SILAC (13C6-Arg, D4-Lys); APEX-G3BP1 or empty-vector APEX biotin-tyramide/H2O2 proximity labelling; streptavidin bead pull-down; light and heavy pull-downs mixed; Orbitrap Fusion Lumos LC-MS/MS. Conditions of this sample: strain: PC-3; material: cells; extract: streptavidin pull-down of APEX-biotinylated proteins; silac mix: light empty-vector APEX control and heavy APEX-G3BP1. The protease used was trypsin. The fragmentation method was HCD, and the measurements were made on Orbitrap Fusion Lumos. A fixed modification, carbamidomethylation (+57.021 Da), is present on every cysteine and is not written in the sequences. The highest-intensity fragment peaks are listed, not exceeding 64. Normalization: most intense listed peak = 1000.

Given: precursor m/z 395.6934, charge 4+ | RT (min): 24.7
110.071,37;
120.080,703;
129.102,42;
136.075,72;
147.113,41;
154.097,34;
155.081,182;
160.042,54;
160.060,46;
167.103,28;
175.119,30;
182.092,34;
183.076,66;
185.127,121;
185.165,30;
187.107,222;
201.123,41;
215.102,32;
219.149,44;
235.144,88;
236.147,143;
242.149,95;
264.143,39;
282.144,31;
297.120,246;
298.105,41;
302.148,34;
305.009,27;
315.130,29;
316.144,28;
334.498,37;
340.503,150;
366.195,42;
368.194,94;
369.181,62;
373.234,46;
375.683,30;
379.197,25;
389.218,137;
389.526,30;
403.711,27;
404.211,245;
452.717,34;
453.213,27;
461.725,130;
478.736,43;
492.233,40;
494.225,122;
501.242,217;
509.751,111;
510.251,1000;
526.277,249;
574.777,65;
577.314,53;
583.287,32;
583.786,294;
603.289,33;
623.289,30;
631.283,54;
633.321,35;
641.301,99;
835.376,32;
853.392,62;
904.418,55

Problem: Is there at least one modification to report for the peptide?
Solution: Yes, specifically a heavy SILAC label on R8 and a heavy SILAC label on R13.

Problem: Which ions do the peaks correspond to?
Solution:
y8^2: 510.251
imm(F): 120.080
y9^2: 583.786
y4: 526.277
b3-H2O: 297.120
y6^2: 404.211
internal-DV-CO: 187.107
y8-H2O^2: 501.242
y8^3: 340.503
y3: 389.218
y7^2: 461.725
internal-PDR[Label:13C(6)15N(4)]D: 494.225
y1: 185.127
y5: 641.301
y2: 242.149
b2-NH3: 183.076
y9-H2O^2: 574.777
internal-PDR[Label:13C(6)15N(4)]DH: 631.283
b3-NH3: 298.105
imm(H): 110.071
y10^2: 633.321
y7-H2O^2: 452.717
b2-H2O: 182.092
internal-DV: 215.102
internal-DR[Label:13C(6)15N(4)]: 282.144
y9^3: 389.526
y5-H2O: 623.289
b3: 315.130
y7-NH3^2: 453.213
internal-PDR[Label:13C(6)15N(4)]: 379.197

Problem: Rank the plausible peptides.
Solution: QADVFPDR[Label:13C(6)15N(4)]DHFGR[Label:13C(6)15N(4)] (prob. 0.99)

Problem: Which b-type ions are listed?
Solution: b3.

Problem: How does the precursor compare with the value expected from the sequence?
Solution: The calculated m/z comes out at 395.6933, for an error of +0.2 ppm.

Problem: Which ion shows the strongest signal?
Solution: It is y8^2 at m/z 510.251: the last 8 residues (PDRDHFGR), charge 2+.